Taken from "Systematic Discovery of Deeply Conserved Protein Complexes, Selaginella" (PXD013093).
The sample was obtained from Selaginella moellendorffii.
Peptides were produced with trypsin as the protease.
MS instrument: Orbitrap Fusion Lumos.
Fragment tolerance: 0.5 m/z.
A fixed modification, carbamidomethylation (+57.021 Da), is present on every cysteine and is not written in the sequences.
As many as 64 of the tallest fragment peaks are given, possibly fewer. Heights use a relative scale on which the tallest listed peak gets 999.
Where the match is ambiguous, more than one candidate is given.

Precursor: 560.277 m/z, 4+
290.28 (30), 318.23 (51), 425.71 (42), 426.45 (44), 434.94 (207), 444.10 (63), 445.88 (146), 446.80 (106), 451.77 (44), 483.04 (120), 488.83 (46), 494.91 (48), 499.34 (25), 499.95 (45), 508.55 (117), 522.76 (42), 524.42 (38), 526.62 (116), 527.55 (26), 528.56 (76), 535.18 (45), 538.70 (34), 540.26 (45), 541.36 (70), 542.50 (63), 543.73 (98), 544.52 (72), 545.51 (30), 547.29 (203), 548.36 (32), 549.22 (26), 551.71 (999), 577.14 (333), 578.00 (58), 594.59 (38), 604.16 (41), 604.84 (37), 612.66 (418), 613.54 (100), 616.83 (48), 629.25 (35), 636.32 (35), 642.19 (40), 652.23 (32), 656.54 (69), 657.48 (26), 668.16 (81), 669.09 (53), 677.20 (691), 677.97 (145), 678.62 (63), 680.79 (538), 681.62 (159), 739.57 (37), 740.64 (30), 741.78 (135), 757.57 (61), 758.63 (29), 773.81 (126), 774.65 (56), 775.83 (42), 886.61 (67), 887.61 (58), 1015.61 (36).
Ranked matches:
1. QWLIDTEEATSPHFGEIHK (prob. 0.99)
Explained intensity: 39%; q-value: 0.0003; Residues whose order the peaks leave open: Q1-I4, T10-S11, P12-K19
Annotation: y12-H2O+++ (445.88) | y8++ (483.04) | b8++ or y4-H2O+ (508.55) | y9++ or y4+ (526.62) | b4+ (541.36) | b9++ (543.73) | y10++ (577.14) | y11++ (612.66) | b5+ (656.54) | b5+ 13C (657.48) | y12-H2O++ (668.16) | y12++ (677.20) | b6-H2O+ (739.57) | y13++ (741.78) | b6+ (757.57) | b6+ 13C (758.63) | b7+ (886.61) | b8+ (1015.61)